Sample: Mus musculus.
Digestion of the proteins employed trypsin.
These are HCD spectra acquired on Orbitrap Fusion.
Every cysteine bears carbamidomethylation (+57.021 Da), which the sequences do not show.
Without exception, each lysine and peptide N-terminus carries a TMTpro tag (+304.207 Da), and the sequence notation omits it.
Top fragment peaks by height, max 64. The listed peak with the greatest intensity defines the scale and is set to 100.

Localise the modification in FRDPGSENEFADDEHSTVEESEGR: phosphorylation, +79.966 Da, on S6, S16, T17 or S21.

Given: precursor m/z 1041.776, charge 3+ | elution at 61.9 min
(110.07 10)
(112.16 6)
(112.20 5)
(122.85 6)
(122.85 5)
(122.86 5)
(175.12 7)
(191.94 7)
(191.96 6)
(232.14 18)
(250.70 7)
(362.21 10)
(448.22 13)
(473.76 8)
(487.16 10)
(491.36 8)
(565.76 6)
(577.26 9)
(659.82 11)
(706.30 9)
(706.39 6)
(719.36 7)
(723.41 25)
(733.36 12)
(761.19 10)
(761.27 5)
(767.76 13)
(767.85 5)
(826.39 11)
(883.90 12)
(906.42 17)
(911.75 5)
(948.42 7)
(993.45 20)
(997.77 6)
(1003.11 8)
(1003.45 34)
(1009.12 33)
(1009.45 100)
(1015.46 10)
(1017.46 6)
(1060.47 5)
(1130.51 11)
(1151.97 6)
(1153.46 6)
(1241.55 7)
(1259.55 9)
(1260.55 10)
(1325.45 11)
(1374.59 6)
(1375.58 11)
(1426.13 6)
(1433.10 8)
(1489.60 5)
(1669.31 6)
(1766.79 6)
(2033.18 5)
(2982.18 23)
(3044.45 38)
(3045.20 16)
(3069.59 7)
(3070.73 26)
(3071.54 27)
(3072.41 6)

The site turns out to be S6: FRDPGS[Phospho]ENEFADDEHSTVEESEGR. Checked against y9 at 993.45, y10 at 1130.51 and y11 at 1259.55: S6 fits, no fit for S16. With the modification on S6 there is a fit to y8 at 906.42, y9 at 993.45 and y10 at 1130.51; with it on T17 there is not. S6, not S21, is consistent with y4 at 448.22, y8 at 906.42 and y9 at 993.45.

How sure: 99%
Annotation:
| m/z | ion |
|---|---|
| 175.12 | y1 |
| 232.14 | y2 |
| 448.22 | y4 |
| 577.26 | y5 |
| 706.30 | y6 |
| 906.42 | y8 |
| 993.45 | y9 |
| 1130.51 | y10 |
| 565.76 | y10++ |
| 1259.55 | y11 |
| 1374.59 | y12 |
| 1489.60 | y13 |
| 723.41 | b3 |
| 362.21 | b3++ |
| 1241.55 | y11-H2O |
| 1151.97 | y21-H3PO4++ |
| 706.39 | b3-NH3 |
| 473.76 | b6-H3PO4++ |
| 659.82 | b9-H3PO4++ |
| 733.36 | b10-H3PO4++ |
| 826.39 | b12-H3PO4++ |
| 1766.79 | b13-H3PO4 |
| 883.90 | b13-H3PO4++ |
| 948.42 | b14-H3PO4++ |
| 1060.47 | b16-H3PO4++ |
| 1426.13 | b23-H3PO4++ |
| 1009.12 | p-H3PO4+++ |
| 110.07 | imm. H |
| 1009.45 | p-H3PO4+++ 13C |
| 1260.55 | y11 13C |